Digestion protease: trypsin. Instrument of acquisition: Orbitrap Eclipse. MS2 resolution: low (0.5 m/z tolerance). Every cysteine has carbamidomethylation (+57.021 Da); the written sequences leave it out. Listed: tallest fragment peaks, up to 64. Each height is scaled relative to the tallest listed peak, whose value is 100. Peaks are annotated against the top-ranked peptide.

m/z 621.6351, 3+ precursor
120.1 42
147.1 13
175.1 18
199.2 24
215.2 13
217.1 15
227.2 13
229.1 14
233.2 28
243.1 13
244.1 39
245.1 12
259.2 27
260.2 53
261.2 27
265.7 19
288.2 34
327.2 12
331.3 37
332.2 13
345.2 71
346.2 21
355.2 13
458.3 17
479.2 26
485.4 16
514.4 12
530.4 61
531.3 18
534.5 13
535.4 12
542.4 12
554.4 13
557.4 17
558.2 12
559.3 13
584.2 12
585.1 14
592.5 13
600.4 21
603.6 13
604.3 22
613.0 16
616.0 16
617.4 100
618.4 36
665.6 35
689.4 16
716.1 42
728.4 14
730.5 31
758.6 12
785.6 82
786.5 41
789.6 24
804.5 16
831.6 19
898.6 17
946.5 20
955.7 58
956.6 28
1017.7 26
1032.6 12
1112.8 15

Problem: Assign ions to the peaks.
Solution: 175.1 -> y1, 530.4 -> y4, 265.7 -> y4^2+, 617.4 -> y5, 730.5 -> y6, 831.6 -> y7, 946.5 -> y8, 479.2 -> b4, 689.4 -> b6, 804.5 -> b7, 1032.6 -> b9, 716.1 -> b13^2+, 243.1 -> b2-H2O, 120.1 -> a1, 233.2 -> a2, 616.0 -> parent-H2O^3+, 531.3 -> y4 iso1, 618.4 -> y5 iso1

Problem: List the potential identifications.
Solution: M[+15.9949]LAM[+15.9949]PIDLDTLSPEER (99%)